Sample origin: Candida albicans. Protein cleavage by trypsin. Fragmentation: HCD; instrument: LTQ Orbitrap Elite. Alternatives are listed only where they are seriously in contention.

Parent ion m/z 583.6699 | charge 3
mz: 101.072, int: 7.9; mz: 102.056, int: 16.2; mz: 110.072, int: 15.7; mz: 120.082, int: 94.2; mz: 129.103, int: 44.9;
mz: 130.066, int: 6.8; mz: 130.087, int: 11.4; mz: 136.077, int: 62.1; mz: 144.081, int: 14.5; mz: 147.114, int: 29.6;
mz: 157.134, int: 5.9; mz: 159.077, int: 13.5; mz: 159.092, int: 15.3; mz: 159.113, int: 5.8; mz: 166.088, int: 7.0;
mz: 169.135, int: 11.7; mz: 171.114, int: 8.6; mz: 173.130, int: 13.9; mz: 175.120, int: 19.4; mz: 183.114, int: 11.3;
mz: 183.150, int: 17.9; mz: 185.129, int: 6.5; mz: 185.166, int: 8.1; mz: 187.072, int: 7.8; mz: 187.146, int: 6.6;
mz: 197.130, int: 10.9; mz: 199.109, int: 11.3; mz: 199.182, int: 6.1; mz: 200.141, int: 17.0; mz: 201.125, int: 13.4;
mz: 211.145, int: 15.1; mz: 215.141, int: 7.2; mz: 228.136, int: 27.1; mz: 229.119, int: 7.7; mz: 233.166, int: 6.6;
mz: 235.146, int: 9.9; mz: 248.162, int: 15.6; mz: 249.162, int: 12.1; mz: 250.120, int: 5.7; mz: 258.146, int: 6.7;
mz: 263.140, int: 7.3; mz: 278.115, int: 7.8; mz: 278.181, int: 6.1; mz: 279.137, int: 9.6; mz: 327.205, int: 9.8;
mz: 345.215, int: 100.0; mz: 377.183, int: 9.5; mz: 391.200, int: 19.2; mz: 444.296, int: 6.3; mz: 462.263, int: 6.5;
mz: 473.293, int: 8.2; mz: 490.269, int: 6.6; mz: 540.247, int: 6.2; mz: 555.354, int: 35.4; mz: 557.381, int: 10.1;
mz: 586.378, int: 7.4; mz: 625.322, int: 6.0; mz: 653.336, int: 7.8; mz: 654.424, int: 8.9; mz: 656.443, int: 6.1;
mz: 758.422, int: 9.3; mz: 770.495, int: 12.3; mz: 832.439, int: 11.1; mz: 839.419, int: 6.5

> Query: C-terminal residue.
Lysine (K)

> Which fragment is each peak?
y1 +K 147.114
y2 +T 248.162
y3 +P 345.215
y5 +PI 555.354
y5++ 278.181
y6 +V 654.424
b2 +IN 228.136
b3 +Y 391.200
b4 +V 490.269
b5 +Y 653.336
y1-H2O 129.103
y1-NH3 130.087
y3-H2O 327.205
a2 200.141
int NYV 377.183
int NYVY 540.247
immonium Y 136.077

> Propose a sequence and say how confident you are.
INYVYIDTLVPIPTK
P(correct): 0.99